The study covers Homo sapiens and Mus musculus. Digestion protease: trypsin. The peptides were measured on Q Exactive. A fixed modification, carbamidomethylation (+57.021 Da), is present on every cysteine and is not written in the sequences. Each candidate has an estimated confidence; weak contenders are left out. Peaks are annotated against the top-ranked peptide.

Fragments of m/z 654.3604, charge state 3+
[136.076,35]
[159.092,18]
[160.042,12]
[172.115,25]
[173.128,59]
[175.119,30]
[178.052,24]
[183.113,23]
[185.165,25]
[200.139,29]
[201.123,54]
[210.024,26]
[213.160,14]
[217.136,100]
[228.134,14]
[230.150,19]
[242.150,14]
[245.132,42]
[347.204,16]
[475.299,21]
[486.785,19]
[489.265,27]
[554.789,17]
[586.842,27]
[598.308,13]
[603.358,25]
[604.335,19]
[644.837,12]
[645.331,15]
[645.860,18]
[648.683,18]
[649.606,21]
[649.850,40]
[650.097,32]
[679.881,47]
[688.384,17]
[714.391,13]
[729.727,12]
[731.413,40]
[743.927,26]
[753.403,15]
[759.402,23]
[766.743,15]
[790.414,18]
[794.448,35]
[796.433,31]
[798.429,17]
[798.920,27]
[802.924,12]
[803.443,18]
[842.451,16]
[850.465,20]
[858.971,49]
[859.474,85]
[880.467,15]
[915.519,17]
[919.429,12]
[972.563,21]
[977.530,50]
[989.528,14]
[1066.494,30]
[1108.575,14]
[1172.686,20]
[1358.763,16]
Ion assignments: 175.119 y1 | 347.204 y3 | 475.299 y4 | 603.358 y5 | 731.413 y6 | 859.474 y7 | 972.563 y8 | 486.785 y8(2+) | 1172.686 y10 | 586.842 y10(2+) | 1358.763 y11 | 679.881 y11(2+) | 743.927 y12(2+) | 794.448 y13(2+) | 858.971 y14(2+) | 915.519 y15(2+) | 245.132 b2 | 989.528 b8 | 714.391 y6-NH3 | 842.451 y7-NH3 | 850.465 y14-NH3(2+) | 798.920 b13-H2O(2+) | 217.136 a2 | 648.683 precursor-NH3(3+) | 173.128 int SL-CO | 183.113 int SL-H2O | 201.123 int SL | 230.150 int TK | 242.150 int LQ | 159.092 imm W
Peptide: MLETKWSLLQQQKTAR - 99%
Share of listed intensity explained: 57%
Cleavages seen: 13 of 15
From protein: Keratin, type II cytoskeletal 8 (KRT8, P05787)
Position in protein: 118-133
Protein's organism: Homo sapiens
Neutral mass: 1960.059 Da